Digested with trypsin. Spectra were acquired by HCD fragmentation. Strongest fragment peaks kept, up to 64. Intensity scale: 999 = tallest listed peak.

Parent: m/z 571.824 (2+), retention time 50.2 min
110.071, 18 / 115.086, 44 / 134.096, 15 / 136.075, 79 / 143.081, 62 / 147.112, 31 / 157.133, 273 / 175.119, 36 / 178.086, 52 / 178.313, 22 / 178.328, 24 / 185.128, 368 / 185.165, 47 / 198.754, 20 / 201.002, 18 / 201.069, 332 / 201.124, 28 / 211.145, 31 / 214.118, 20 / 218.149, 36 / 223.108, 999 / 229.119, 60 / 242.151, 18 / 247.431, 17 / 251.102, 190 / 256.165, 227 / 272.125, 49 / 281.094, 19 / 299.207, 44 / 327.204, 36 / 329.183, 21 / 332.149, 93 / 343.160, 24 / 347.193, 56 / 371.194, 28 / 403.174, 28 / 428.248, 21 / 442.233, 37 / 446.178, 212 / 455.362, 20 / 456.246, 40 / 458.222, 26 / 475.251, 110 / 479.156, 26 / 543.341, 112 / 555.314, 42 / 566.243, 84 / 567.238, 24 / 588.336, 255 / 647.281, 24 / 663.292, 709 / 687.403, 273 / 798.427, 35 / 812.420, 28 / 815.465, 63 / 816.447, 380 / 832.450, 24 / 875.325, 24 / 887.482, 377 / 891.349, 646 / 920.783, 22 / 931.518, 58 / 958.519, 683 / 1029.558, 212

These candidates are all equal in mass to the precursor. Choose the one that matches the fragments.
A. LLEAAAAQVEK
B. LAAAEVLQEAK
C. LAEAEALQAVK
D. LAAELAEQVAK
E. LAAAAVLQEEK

B, that is, LAAAEVLQEAK.

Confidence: high, 99%
Ion assignments: 147.112 y1, 218.149 y2, 347.193 y3, 475.251 y4, 588.336 y5, 687.403 y6, 816.447 y7, 887.482 y8, 958.519 y9, 1029.558 y10, 185.128 b2, 256.165 b3, 327.204 b4, 456.246 b5, 555.314 b6, 201.124 y2-NH3, 329.183 y3-H2O, 458.222 y4-NH3, 157.133 a2, 299.207 a4, 428.248 a5, 115.086 internal AA-CO, 143.081 internal AA, 214.118 internal AAA, 229.119 internal EV, 242.151 internal LQ, 272.125 internal AAE, 343.160 internal AAAE, 371.194 internal LQE, 442.233 internal LQEA
Further peaks fit a co-eluting peptide: SYC[+125.0477]PYC[+125.0477]R (2+, m/z 571.23): 175.119 y1, 251.102 b2, 403.174 y2, 479.156 b3, 566.243 y3, 663.292 y4, 891.349 y5